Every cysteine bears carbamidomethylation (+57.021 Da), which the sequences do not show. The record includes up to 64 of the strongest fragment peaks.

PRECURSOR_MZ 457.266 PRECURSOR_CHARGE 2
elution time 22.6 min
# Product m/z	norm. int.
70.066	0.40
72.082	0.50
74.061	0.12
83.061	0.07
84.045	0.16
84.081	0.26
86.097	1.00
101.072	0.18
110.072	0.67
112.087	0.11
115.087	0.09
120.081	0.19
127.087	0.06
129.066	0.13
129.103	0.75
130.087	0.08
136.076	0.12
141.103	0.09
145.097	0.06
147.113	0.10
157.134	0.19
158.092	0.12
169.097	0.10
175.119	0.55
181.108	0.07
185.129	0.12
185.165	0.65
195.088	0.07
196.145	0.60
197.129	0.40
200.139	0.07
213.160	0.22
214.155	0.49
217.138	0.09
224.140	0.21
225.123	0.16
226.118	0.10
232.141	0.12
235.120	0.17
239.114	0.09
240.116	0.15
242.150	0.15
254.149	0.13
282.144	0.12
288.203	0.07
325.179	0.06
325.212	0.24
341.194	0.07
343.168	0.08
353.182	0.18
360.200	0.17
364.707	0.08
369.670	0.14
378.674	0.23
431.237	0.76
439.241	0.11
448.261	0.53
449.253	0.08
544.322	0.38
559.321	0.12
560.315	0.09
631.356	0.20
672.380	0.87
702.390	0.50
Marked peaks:
mz,ion
175.119,y1
232.141,y2
360.200,y3
431.237,y4
544.322,y5
672.380,y7
242.150,b2
158.092,y1-NH3
224.140,b2-H2O
225.123,b2-NH3
282.144,b3-NH3
353.182,b4-NH3
101.072,a1
214.155,a2
448.261,precursor-H2O 2+
84.045,Q-NH3 immonium
86.097,L/I immonium
112.087,R-NH3 immonium
Rank 1: QLGAIAQGR - very strong
Molecular formula: C38H68N14O12
Calculated mass: 912.5141 Da
Share of listed intensity explained: 41%
From protein: Uncharacterized protein (FRAAL5636, Q0RE43)
Neutral mass: 912.517 Da
Order taken from the database: Q1-L2, G3-A4

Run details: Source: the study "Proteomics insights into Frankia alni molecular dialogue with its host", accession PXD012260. Sample from Frankia alni ACN14a. Experimental condition: strain: ACN14a. The sample was digested using trypsin. Acquisition was done on Q Exactive.